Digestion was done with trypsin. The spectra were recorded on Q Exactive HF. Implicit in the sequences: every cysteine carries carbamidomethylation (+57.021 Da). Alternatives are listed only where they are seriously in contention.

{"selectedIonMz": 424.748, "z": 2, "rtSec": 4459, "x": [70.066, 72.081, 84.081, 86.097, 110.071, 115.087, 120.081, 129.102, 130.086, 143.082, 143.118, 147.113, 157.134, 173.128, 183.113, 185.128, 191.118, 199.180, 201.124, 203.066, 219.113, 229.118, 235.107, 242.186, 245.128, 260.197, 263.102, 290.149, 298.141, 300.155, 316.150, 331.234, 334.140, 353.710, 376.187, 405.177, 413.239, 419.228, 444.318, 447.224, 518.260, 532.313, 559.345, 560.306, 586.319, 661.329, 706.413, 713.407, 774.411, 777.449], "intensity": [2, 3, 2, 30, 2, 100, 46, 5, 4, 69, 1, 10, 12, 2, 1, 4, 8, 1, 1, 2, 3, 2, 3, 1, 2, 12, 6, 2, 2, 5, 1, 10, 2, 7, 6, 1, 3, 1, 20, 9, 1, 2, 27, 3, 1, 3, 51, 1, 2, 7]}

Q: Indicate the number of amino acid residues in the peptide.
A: Number of residues: 8.

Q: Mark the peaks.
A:
- a2, 115.087
- b2, 143.082
- y6, 706.413
- imm. F, 120.081
- imm. L/I, 86.097
- y5, 559.345
- y4, 444.318
- internal LA-CO, 157.134
- y2, 260.197
- y1, 147.113
- y3, 331.234
- internal AFDL, 447.224
- internal AF-CO, 191.118
- y7, 777.449
- y6++, 353.710
- internal FDL, 376.187
- internal FD, 263.102
- internal DLA, 300.155
- y1-H2O, 129.102
- internal LA, 185.128
- y1-NH3, 130.086
- internal FD-CO, 235.107
- internal DLAL, 413.239
- internal AF, 219.113
- imm. K-NH3, 84.081
- internal AFD, 334.140
- internal DL, 229.118
- b3, 290.149
- b5, 518.260
- internal DL-CO, 201.124
- b4, 405.177
- y2-H2O, 242.186

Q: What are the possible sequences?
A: AAFDLALK
Reliability: almost certain
Other contenders: n/a

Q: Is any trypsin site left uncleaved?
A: Count: 0.

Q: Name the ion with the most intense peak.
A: m/z 115.087 represents a2, namely the first 2 residues (AA), charge 1+, minus CO.

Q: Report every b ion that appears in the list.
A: b2, b3, b4 and b5.